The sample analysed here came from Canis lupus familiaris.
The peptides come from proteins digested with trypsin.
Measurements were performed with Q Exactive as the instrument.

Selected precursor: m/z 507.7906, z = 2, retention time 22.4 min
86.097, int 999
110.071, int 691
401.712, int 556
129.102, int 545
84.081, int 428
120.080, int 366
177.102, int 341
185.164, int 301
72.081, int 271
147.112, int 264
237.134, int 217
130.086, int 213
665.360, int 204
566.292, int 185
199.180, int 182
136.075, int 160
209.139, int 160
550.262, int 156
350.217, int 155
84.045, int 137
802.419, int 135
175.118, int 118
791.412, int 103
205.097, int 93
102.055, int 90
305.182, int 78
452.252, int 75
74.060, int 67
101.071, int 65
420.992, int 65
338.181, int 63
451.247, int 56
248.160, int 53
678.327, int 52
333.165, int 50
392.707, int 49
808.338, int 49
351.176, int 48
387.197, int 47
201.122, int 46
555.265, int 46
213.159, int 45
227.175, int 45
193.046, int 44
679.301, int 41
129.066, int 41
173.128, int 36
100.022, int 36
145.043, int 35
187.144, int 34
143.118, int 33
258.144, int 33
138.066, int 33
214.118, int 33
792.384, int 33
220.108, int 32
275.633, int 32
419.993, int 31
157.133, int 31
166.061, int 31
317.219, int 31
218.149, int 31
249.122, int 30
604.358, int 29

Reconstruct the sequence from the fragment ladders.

The precursor m/z of 507.7906 at charge 2+ translates to a neutral mass of 1013.567 Da.

y ladder as read from the C-terminus, with water plus a proton (19.018) as the base:
y1 147.112: +128.094 = K
y2 248.160: +101.048 = T
y3 305.182: +57.022 = G
y4 452.252: +147.070 = F
y5 566.292: +114.040 = N
y6 665.360: +99.068 = V
y7 802.419: +137.059 = H
The last y ion falls 212.15 short of MH+, which corresponds to a gap that fits L/I + V (order open)

b ions in order from the N-terminus, measured from a proton (1.007):
b2 213.159: +212.152 = a gap that fits L/I + V (order open)
b3 350.217: +137.058 = H

From these steps alone: [gap 212.152]HVNFGTK.

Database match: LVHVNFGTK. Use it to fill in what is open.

The gap of 212.152 is LV, calculated 212.152.
The whole peptide comes to 1013.566 Da, against 1013.567 measured.

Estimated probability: 0.99
Fragment matches:
72.081,imm(V)
74.060,imm(T)
84.081,imm(K-NH3)
86.097,imm(L/I)
110.071,imm(H)
120.080,imm(F)
129.102,y1-H2O+
130.086,y1-NH3+
147.112,y1+
177.102,int(FG-CO)
185.164,a2+
205.097,int(FG)
209.139,int(VH-CO)
213.159,b2+
214.118,int(VN)
237.134,int(VH)
248.160,y2+
305.182,y3+
350.217,b3+
351.176,int(HVN)
392.707,y7-H2O++
401.712,y7++
451.247,y8++
452.252,y4+
566.292,y5+
665.360,y6+
802.419,y7+